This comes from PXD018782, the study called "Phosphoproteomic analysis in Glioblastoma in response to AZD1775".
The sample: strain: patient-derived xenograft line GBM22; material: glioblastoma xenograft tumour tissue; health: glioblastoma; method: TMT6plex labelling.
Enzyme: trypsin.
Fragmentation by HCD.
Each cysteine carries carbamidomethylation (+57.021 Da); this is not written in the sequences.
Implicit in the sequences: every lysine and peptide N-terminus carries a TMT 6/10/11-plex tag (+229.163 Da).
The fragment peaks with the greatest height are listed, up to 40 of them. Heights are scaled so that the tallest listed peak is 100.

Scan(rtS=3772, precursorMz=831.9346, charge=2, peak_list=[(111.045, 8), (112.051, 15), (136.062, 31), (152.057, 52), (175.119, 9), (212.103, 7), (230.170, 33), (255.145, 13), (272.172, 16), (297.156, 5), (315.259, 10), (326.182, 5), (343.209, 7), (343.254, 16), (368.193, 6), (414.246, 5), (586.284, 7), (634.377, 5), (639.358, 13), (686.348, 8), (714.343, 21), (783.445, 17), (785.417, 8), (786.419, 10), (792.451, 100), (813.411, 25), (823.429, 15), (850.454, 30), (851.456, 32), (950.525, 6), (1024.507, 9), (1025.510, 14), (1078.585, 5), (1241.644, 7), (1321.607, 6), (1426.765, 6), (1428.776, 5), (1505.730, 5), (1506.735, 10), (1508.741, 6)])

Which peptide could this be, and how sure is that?
LY[+79.9663]QVPNPQAAPR [0.99]

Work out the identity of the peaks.
175.119 = y1+, 230.170 = whole tag, 255.145 = y2-NH3+, 272.172 = y2+, 297.156 = internal PQA, 315.259 = a1+, 326.182 = y3-NH3+, 343.209 = y3+, 343.254 = b1+, 368.193 = internal PQAA, 414.246 = y4+, 586.284 = b2+, 639.358 = y6+, 686.348 = a3+, 714.343 = b3+, 785.417 = a4+, 813.411 = b4+, 850.454 = y8+, 851.456 = y8+ M+1, 1024.507 = b6+

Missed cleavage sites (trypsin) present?
Missed cleavages: none.

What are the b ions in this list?
b1, b2, b3, b4 and b6.